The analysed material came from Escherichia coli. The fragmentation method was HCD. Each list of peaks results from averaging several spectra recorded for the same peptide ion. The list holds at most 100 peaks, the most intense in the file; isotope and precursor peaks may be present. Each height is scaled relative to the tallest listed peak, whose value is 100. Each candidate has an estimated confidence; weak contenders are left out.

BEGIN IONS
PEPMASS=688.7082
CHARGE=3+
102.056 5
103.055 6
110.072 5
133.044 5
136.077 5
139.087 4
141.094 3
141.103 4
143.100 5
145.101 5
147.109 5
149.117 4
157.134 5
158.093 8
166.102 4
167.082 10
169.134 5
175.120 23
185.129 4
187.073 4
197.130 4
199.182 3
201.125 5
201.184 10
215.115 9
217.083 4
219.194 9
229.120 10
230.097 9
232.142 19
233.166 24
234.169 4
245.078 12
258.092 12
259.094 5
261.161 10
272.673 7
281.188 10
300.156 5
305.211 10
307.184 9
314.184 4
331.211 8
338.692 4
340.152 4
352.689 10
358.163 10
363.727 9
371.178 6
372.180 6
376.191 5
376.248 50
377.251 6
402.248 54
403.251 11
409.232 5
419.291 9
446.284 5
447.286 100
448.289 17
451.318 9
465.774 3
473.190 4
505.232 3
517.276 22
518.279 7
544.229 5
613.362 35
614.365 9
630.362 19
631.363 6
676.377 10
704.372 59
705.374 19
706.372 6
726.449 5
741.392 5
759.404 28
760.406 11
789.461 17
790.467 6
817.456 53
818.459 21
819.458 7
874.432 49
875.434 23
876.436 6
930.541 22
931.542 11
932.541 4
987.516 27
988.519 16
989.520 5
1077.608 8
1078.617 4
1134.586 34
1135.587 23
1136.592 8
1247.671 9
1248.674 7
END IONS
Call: (itraq8)-AAPC(cam)IIFIDEIDAVGR
P(correct): 99%
Chemical formula: C85[13C]7H150N23[15N]O27S
Calculated monoisotopic mass: 2063.1028 Da
From protein: ATP-dependent zinc metalloprotease FtsH (ftsH, P0AAI3)
Position in protein: 243-258
Order not fixed by the main ion series: P3-C4
What each peak is:
m/z 102.056: immonium E
m/z 133.044: immonium C(cam)
m/z 158.093: y1-17
m/z 175.120: y1
m/z 187.073: int DA
m/z 201.125: int ID-28
m/z 215.115: y2-17
m/z 217.083: int DE-28
m/z 229.120: int ID
m/z 230.097: int PC(cam)-28
m/z 232.142: y2
m/z 233.166: int IF-28
m/z 234.169: int IF-28 M+1
m/z 245.078: int DE
m/z 258.092: int PC(cam)
m/z 261.161: int IF
m/z 300.156: int IDA
m/z 305.211: cleaved tag
m/z 314.184: y3-17
m/z 331.211: y3
m/z 340.152: int IDE-18
m/z 358.163: int IDE
m/z 371.178: int PC(cam)I
m/z 376.191: int FID
m/z 376.248: b1
m/z 377.251: b1 M+1
m/z 402.248: y4
m/z 403.251: y4 M+1
m/z 419.291: a2
m/z 447.286: b2
m/z 448.289: b2 M+1
m/z 473.190: int DEID
m/z 505.232: int FIDE
m/z 517.276: y5
m/z 518.279: y5 M+1
m/z 630.362: y6
m/z 631.363: y6 M+1
m/z 676.377: a4
m/z 704.372: b4
m/z 705.374: b4 M+1
m/z 706.372: b4 M+2
m/z 741.392: y7-18
m/z 759.404: y7
m/z 760.406: y7 M+1
m/z 789.461: a5
m/z 790.467: a5 M+1
m/z 817.456: b5
m/z 818.459: b5 M+1
m/z 819.458: b5 M+2
m/z 874.432: y8
m/z 875.434: y8 M+1
m/z 876.436: y8 M+2
m/z 930.541: b6
m/z 931.542: b6 M+1
m/z 932.541: b6 M+2
m/z 987.516: y9
m/z 988.519: y9 M+1
m/z 989.520: y9 M+2
m/z 1077.608: b7
m/z 1078.617: b7 M+1
m/z 1134.586: y10
m/z 1135.587: y10 M+1
m/z 1136.592: y10 M+2
m/z 1247.671: y11
m/z 1248.674: y11 M+1